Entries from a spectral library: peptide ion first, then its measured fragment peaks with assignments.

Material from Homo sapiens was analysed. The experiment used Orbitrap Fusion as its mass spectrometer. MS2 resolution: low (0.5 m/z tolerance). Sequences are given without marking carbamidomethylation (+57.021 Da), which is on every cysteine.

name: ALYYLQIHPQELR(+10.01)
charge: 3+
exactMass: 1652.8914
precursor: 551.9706
ms2:
  136.2: 29  # Y immonium
  137.1: 8
  157.1: 71  # a2
  158.1: 11
  185.1: 33  # y1 or b2
  196.1: 5
  197.1: 5
  203.1: 8
  214.1: 7  # y3^2+
  215.1: 5
  225.1: 4
  242.2: 22
  243.1: 5
  249.1: 18
  251.1: 12
  277.2: 8
  298.2: 23  # y2
  299.1: 45
  300.1: 8
  327.1: 28  # y5^2+
  328.1: 7
  348.2: 4  # b3
  355.2: 8
  379.2: 4
  386.2: 5  # y6-18^2+
  395.3: 19  # y6^2+
  405.2: 14
  440.2: 10
  451.8: 6  # y7^2+
  457.2: 4
  492.2: 7
  506.6: 6
  507.4: 18
  515.8: 7  # y8^2+
  517.2: 5
  518.3: 7
  555.3: 6  # y4
  568.3: 6
  572.5: 26  # y9^2+
  573.3: 5
  617.3: 4
  634.4: 7  # y5-18
  651.4: 8
  652.4: 100  # y5
  653.4: 49  # y5 iso1
  654.4: 11
  655.3: 5
  735.5: 7
  788.6: 4
  789.4: 62  # y6
  790.4: 29  # y6 iso1
  791.3: 8
  825.4: 8
  826.4: 4
  860.4: 4
  861.4: 7
  902.5: 37  # y7
  903.5: 14  # y7 iso1
  904.5: 5
  1013.6: 5  # y8-17
  1030.5: 22  # y8
  1031.5: 12  # y8 iso1
  1143.6: 13  # y9
  1144.6: 8  # y9 iso1
Certainty: almost certain

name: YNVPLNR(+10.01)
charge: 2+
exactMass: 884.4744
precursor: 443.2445
ms2:
  110.1: 5
  112.1: 4
  115.1: 4
  119.1: 4
  120.1: 5
  129.1: 7
  130.1: 5
  136.1: 100
  137.1: 14
  143.1: 4
  147.0: 10
  155.1: 6
  157.0: 4
  158.1: 4
  167.1: 7  # y1-18
  171.1: 4
  175.1: 18
  183.1: 18
  184.2: 4
  185.2: 18  # y1
  186.1: 4
  191.1: 4
  211.1: 8
  225.1: 4
  233.1: 22
  234.0: 4
  235.1: 4
  250.1: 10  # a2
  251.1: 4
  255.2: 7  # y4^2+
  261.1: 16  # b2-17
  278.1: 49  # b2
  279.1: 7
  281.1: 8  # y2-18
  290.1: 4
  292.2: 5
  299.2: 5  # y2
  310.2: 5
  332.1: 7
  377.1: 4  # b3
  401.2: 4
  412.2: 12  # y3
  435.2: 15  # precursor-17^2+
  458.2: 5
  469.2: 4
  473.0: 6
  486.3: 10
  491.2: 12  # y4-18
  492.2: 4
  504.2: 4
  508.3: 6
  509.3: 82  # y4
  510.2: 16  # y4 iso1
  571.4: 4
  599.3: 11
  608.3: 19  # y5
  609.3: 5  # y5 iso1
  617.3: 10
  684.4: 7  # b6-17
  705.3: 5  # y6-17
  712.4: 5
  722.4: 13  # y6
  730.4: 8
  827.4: 4
Certainty: almost certain